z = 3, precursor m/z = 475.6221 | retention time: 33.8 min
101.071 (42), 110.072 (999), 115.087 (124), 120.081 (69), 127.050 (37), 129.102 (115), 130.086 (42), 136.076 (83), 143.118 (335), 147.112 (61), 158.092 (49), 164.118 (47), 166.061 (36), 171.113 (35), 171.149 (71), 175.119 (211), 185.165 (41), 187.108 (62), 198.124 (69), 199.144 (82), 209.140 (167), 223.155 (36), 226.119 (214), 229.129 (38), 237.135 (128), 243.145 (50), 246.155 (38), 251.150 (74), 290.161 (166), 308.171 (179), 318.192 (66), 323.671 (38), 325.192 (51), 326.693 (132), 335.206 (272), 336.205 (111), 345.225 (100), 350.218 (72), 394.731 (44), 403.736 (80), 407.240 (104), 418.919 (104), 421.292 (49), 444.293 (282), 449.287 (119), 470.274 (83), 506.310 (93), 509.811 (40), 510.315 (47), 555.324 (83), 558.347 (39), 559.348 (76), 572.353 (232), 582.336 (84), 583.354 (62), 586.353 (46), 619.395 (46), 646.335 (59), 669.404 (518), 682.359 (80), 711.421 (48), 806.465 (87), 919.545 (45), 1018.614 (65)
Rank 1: GIHVVIHPQVVAR, 99%
PTMs: none | Calculated monoisotopic mass: 1423.8412 Da | Error: +2.3 ppm | Explained intensity: 79% | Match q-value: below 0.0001 | Protein's organism: Streptomyces peucetius | Order not shown by the fragments: G1-I2
Peak annotations:
- 175.119: y1
- 246.155: y2
- 345.225: y3
- 444.293: y4
- 572.353: y5
- 669.404: y6
- 335.206: y6++
- 806.465: y7
- 403.736: y7++
- 919.545: y8
- 1018.614: y9
- 509.811: y9++
- 559.348: y10++
- 418.919: y11+++
- 171.113: b2
- 308.171: b3
- 407.240: b4
- 506.310: b5
- 619.395: b6
- 158.092: y1-NH3
- 229.129: y2-NH3
- 555.324: y5-NH3
- 326.693: y6-NH3++
- 290.161: b3-H2O
- 143.118: a2
- 171.149: internal VV-CO
- 198.124: internal PQ-CO
- 199.144: internal VV
- 209.140: internal HV-CO
- 223.155: internal IH-CO
- 226.119: internal PQ
- 237.135: internal HV
- 251.150: internal IH
- 336.205: internal HVV
- 350.218: internal IHV
- 449.287: internal IHVV
- 101.071: Q immonium
- 110.072: H immonium
- 510.315: y9++ 13C

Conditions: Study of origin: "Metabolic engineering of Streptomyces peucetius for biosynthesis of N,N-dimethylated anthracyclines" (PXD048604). The sample originates from Streptomyces peucetius subsp. caesius. The protease used was trypsin. The instrument in this experiment was Q Exactive HF; ions were fragmented by HCD.